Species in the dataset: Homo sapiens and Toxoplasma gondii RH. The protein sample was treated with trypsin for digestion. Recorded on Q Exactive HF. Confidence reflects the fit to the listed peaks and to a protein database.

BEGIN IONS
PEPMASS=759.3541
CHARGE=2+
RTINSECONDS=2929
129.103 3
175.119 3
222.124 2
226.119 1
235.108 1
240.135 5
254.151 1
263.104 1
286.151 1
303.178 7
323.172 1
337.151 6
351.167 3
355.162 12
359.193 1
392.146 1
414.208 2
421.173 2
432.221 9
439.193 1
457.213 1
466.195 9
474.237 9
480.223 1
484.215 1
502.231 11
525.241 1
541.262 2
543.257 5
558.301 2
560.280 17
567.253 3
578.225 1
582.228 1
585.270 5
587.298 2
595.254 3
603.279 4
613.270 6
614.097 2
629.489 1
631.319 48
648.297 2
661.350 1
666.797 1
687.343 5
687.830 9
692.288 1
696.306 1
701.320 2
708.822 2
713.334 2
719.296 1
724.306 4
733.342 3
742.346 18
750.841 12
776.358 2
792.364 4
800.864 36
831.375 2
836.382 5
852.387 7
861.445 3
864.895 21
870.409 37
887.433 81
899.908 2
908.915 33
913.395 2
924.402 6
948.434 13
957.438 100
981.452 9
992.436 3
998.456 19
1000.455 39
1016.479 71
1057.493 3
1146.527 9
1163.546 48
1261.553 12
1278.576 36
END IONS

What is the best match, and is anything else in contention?
[Gln->pyro-Glu]-QKDFEQQAQEQR, probability 99%

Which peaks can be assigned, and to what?
175.119  y1
222.124  b2-H2O
235.108  DF-CO internal
240.135  b2
263.104  DF internal
286.151  y2-NH3
303.178  y2
337.151  b3-H2O
355.162  b3
392.146  DFE internal
414.208  y3-H2O
432.221  y3
474.237  a4
484.215  b4-H2O
502.231  b4
543.257  y4-NH3
560.280  y4
613.270  b5-H2O
631.319  y5
742.346  y6-NH3
750.841  p-NH3(2+)
870.409  y7-NH3
887.433  y7
1016.479  y8
1146.527  y9-NH3
1163.546  y9
1261.553  y10-NH3
1278.576  y10

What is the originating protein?
Eukaryotic translation initiation factor 3 subunit 10, putative (BN1205_047740, B9PUT9, Toxoplasma gondii), residues 808 to 819.

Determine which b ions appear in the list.
b2, b3 and b4.

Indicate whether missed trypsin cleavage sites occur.
No cut occurred after K2, so the count is 1.